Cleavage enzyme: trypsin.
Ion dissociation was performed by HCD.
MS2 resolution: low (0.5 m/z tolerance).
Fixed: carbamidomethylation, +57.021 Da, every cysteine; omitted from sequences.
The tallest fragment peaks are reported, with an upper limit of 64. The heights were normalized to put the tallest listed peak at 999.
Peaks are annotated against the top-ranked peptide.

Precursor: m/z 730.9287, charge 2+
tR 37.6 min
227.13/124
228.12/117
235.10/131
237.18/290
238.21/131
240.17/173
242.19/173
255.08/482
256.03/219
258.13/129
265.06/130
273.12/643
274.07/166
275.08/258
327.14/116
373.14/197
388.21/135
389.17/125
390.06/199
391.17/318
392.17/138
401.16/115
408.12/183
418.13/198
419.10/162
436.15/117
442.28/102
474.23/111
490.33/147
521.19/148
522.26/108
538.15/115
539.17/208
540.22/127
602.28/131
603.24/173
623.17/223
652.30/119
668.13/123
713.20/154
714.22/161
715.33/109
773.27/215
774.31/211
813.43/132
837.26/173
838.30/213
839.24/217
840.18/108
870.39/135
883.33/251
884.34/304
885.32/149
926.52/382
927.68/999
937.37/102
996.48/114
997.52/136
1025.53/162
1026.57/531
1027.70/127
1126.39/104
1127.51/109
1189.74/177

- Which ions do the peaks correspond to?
  275.08	y2+
388.21	y3+
602.28	y5+
926.52	y9+
1025.53	y10+
273.12	b3+
436.15	b4+
258.13	y2-NH3+
255.08	b3-H2O+
418.13	b4-H2O+
408.12	a4+

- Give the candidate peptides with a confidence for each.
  {"GNTYVGGPITLIKK": 0.99}